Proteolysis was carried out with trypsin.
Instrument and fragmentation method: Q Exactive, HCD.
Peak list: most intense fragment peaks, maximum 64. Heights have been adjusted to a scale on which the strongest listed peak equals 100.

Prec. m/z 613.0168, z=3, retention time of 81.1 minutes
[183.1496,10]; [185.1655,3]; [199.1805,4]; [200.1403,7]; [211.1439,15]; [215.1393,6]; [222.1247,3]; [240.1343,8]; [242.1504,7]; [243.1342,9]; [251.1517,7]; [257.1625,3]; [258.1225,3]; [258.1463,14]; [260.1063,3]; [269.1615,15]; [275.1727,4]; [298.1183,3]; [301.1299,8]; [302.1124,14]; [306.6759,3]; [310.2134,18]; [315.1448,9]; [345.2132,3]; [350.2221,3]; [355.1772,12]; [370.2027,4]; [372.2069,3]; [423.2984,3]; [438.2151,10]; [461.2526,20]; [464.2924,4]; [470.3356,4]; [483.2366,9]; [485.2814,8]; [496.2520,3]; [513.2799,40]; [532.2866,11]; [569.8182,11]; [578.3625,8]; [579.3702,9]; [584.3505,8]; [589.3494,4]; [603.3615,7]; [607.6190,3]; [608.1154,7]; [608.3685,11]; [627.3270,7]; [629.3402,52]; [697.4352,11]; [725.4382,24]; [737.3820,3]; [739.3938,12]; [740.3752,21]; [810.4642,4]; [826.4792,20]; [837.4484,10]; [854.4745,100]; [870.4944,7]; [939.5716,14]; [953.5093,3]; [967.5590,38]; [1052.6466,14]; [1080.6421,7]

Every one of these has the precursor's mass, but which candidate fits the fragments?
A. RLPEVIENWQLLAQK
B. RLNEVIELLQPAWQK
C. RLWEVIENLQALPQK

Option: B; peptide: RLNEVIELLQPAWQK.

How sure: firm, 99%
Peak assignments:
275.1727	y2
461.2526	y3
532.2866	y4
629.3402	y5
870.4944	y7
513.2799	b4
306.6759	b5++
725.4382	b6
854.4745	b7
967.5590	b8
1080.6421	b9
257.1625	y2-H2O
258.1463	y2-NH3
740.3752	y6-NH3
496.2520	b4-NH3
837.4484	b7-NH3
485.2814	a4
697.4352	a6
826.4792	a7
1052.6466	a9
215.1393	internal IE-CO
242.1504	internal LQ
243.1342	internal IE
258.1225	internal AW
315.1448	internal WQ
355.1772	internal PAW
483.2366	internal QPAW